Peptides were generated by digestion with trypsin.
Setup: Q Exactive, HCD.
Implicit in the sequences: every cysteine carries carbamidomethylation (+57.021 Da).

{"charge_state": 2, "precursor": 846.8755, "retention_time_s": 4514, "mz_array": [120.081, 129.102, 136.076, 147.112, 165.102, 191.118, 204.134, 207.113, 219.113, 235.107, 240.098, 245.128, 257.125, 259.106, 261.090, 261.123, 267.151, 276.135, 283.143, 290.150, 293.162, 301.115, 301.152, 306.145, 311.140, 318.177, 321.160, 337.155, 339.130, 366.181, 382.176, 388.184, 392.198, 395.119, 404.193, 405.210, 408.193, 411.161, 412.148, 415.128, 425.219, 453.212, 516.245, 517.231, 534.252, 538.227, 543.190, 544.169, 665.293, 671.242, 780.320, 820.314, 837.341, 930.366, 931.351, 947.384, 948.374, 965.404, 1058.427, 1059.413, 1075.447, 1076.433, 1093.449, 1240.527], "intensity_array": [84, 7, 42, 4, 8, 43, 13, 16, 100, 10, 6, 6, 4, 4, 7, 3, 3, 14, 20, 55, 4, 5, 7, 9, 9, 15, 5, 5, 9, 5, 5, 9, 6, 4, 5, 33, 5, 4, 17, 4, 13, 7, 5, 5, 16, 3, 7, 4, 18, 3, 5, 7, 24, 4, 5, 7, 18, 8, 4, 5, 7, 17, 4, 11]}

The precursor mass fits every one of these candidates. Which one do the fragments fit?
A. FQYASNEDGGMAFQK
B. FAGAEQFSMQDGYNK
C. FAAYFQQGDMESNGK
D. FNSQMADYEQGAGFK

C, i.e. FAAYFQQGDMESNGK.

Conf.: firm, 99%
Labelled peaks: 147.112 y1, 204.134 y2, 318.177 y3, 405.210 y4, 534.252 y5, 665.293 y6, 780.320 y7, 837.341 y8, 965.404 y9, 1093.449 y10, 1240.527 y11, 219.113 b2, 290.150 b3, 453.212 b4, 129.102 y1-H2O, 301.152 y3-NH3, 388.184 y4-NH3, 516.245 y5-H2O, 517.231 y5-NH3, 820.314 y8-NH3, 947.384 y9-H2O, 948.374 y9-NH3, 1075.447 y10-H2O, 1076.433 y10-NH3, 538.227 y10-H2O++, 191.118 a2, 425.219 a4, 207.113 internal-AY-CO, 235.107 internal-AY, 257.125 internal-QQ, 259.106 internal-SNG, 261.090 internal-ME, 276.135 internal-FQ, 283.143 internal-YF-CO, 301.115 internal-QGD, 306.145 internal-AAY, 311.140 internal-YF, 382.176 internal-AYF, 404.193 internal-FQQ, 120.081 immonium F, 136.076 immonium Y